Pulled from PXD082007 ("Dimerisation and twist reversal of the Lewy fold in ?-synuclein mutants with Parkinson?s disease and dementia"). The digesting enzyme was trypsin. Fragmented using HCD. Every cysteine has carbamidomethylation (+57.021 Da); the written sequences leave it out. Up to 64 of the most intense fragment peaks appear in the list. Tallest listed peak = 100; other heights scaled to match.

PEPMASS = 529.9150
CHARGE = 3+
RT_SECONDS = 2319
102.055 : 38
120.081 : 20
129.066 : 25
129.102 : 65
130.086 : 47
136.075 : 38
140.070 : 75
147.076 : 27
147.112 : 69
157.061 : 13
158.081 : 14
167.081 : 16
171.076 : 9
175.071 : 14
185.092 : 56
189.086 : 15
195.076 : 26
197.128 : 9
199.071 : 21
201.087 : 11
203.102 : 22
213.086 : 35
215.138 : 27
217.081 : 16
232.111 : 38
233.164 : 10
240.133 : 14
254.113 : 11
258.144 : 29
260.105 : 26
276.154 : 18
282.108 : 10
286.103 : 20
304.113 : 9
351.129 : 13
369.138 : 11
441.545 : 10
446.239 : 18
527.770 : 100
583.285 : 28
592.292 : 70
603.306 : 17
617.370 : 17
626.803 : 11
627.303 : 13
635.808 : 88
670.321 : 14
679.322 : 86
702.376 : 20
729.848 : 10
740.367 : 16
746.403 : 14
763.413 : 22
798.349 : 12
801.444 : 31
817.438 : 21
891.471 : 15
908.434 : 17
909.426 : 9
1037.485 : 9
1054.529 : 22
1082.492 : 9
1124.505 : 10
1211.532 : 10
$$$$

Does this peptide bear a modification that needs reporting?
Modifications to report: none.

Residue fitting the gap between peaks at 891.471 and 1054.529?
Between the peaks lies a gap of 163.058, matching tyrosine (Y), for which the residue mass is 163.063.

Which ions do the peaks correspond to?
- y1, 147.112
- y2, 276.154
- y6, 763.413
- y7, 891.471
- y7^2+, 446.239
- y8, 1054.529
- y8^2+, 527.770
- y9^2+, 592.292
- y10^2+, 635.808
- y11^2+, 679.322
- y12^2+, 729.848
- y1-H2O, 129.102
- y1-NH3, 130.086
- y2-H2O, 258.144
- y9-H2O^2+, 583.285
- y10-H2O^2+, 626.803
- y11-H2O^2+, 670.321
- b2-H2O, 213.086
- a1, 102.055
- a2, 203.102
- internal-SS-CO, 147.076
- internal-SS-H2O, 157.061
- internal-TS-H2O, 171.076
- internal-SS, 175.071
- internal-TS, 189.086
- internal-SE-H2O, 199.071
- internal-SE, 217.081
- internal-SSE-H2O, 286.103
- internal-SSE, 304.113
- imm Y, 136.075
- y10-H2O^2+ M+1, 627.303

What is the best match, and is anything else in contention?
ETSSEYQSRMLEK
Confidence: 0.99

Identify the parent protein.
Histamine N-methyltransferase (HNMT, P50135), residues 118 to 130.